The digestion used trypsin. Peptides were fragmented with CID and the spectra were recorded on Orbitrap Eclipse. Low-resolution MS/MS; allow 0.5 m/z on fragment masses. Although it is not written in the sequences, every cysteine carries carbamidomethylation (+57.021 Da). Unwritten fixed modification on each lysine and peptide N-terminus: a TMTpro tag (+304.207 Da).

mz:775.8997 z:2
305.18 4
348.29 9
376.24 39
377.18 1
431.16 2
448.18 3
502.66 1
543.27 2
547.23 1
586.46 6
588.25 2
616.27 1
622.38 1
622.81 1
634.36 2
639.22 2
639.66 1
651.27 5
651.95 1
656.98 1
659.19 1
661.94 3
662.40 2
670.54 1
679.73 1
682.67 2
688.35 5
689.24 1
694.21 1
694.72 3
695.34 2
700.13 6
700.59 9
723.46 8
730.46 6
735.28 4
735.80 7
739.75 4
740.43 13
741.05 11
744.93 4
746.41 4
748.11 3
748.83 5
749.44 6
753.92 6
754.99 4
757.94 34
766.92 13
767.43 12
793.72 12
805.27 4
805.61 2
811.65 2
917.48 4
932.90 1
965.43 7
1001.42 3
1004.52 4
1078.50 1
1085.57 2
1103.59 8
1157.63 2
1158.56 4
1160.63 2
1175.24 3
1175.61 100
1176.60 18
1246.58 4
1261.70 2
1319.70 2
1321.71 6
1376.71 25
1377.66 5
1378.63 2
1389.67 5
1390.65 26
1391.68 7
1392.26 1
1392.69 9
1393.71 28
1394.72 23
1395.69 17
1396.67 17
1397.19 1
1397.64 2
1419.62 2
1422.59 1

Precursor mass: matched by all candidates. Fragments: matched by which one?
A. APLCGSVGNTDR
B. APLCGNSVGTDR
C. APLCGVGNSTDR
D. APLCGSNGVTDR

Candidate B, APLCGNSVGTDR. Match counts for b and y ions: 12 for A, 18 for B, 12 for C and 14 for D.

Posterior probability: 0.99
Identified fragments:
mz,ion
348.29,a1
376.24,b1
377.18,b1+i
448.18,y4
586.46,b3
588.25,y11(2+)
730.46,y7-18
746.41,b4
766.92,precursor-18(2+)
805.27,y8
917.48,b6
965.43,y9
1004.52,b7
1103.59,b8
1158.56,y11-17
1160.63,b9
1175.61,y11
1176.60,y11+i
1261.70,b10
1376.71,b11
1377.66,b11+i